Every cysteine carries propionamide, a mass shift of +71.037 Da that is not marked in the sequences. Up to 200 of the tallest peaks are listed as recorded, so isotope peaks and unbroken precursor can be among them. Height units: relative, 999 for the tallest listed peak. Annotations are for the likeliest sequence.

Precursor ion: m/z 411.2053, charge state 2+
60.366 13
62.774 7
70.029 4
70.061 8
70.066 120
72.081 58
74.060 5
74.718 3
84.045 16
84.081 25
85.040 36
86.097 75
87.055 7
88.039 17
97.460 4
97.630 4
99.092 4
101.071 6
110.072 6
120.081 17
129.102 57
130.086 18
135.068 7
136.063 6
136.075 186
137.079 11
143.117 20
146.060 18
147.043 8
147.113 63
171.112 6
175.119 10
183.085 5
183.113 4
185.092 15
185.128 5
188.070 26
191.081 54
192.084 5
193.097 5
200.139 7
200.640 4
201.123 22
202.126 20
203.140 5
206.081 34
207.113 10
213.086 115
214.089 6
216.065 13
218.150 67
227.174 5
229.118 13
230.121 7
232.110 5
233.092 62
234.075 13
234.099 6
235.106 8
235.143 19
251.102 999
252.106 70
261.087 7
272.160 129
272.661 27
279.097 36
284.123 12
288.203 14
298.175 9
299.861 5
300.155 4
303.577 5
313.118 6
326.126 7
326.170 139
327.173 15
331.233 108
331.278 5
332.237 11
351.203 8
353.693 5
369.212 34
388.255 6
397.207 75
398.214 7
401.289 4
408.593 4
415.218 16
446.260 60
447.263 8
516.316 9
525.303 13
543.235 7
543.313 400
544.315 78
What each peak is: 147.113 y1 | 218.150 y2 | 331.233 y3 | 446.260 y4 | 543.313 y5 | 272.160 y5++ | 353.693 y6++ | 279.097 b2 | 129.102 y1-H2O | 130.086 y1-NH3 | 200.139 y2-H2O | 201.123 y2-NH3 | 525.303 y5-H2O | 261.087 b2-H2O | 88.039 a1 | 251.102 a2 | 185.092 PD-CO internal | 185.128 LA internal | 213.086 PD internal | 229.118 DL internal | 300.155 DLA internal | 326.170 PDL internal | 397.207 PDLA internal | 70.066 immonium P | 84.081 immonium K-NH3 | 86.097 immonium L/I | 136.075 immonium Y | 137.079 immonium Y isotope | 214.089 PD internal isotope | 252.106 a2 isotope | 272.661 y5++ isotope | 327.173 PDL internal isotope | 332.237 y3 isotope | 398.214 PDLA internal isotope | 447.263 y4 isotope | 544.315 y5 isotope
First choice: DYPDLAK - high
Mods: none
Chemical formula: C37H56N8O13
Calculated mass: 820.3967 Da
Share of listed intensity explained: 80%
Cleavages seen: 6 of 6
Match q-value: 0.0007
From protein: Sterol carrier protein 2 (SCP2, P07857)
Location: 33-39
Organism: Bos taurus
Measured neutral mass: 820.396 Da
Residues whose order the peaks leave open: none

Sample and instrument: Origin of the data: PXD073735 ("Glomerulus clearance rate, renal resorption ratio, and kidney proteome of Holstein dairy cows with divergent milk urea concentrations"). Sample origin: Bos taurus. Recorded for this sample: strain: German Holstein; material: kidney cortex and medulla; medium: total mixed ration, 15% crude protein. enzyme=trypsin. What were the spectra measured on? Q Exactive HF.